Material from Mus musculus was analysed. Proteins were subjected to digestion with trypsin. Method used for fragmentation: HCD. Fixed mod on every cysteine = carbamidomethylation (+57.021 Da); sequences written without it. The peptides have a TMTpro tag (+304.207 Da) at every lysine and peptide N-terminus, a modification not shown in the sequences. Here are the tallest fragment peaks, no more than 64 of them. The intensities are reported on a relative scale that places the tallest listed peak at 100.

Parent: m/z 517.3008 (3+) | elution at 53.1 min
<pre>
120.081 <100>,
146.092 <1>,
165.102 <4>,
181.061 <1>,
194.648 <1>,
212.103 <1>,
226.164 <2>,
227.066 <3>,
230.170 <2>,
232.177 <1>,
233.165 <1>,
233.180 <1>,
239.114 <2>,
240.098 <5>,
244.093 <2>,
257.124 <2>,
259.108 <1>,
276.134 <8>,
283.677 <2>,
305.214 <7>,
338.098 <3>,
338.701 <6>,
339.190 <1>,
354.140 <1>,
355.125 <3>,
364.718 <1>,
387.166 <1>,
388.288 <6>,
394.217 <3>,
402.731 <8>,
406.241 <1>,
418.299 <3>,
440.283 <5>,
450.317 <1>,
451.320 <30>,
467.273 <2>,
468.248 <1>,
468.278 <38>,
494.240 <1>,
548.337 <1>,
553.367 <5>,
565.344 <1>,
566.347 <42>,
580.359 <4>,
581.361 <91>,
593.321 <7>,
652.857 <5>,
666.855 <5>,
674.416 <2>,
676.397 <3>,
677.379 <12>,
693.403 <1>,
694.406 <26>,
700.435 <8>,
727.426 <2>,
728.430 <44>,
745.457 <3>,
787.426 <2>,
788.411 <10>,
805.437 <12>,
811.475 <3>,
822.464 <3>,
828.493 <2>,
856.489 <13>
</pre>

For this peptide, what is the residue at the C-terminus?
It is lysine (K).

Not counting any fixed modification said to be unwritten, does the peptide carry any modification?
No modifications to list.

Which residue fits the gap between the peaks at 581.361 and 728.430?
That is a gap of 147.069, so it matches phenylalanine (F) (residue mass 147.068).

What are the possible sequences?
YLFQQDK
Conf.: 99%

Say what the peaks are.
120.081 [immonium F], 226.164 [y(1)++], 244.093 [internal-QD], 257.124 [internal-QQ], 276.134 [internal-FQ], 283.677 [y(2)++], 305.214 [intact tag], 338.701 [y(3)-H2O++], 339.190 [y(3)-NH3++], 402.731 [y(4)-H2O++], 440.283 [a(1)], 451.320 [y(1)], 468.278 [b(1)], 548.337 [y(2)-H2O], 553.367 [a(2)], 566.347 [y(2)], 581.361 [b(2)], 676.397 [y(3)-H2O], 677.379 [y(3)-NH3], 694.406 [y(3)], 700.435 [a(3)], 728.430 [b(3)], 805.437 [y(4)-NH3], 822.464 [y(4)], 828.493 [a(4)], 856.489 [b(4)]

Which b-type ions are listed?
b1, b2, b3 and b4.

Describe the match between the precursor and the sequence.
The calculated m/z comes out at 517.3005, for an error of +0.5 ppm.

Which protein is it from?
Cysteine sulfinic acid decarboxylase (Csad, Q9DBE0), residues 335 to 341; the same sequence is also encoded elsewhere (other genes: 2).

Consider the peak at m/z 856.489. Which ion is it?
The ion at m/z 856.489 is b(4), corresponding to the first 4 residues (YLFQ), charge 1+.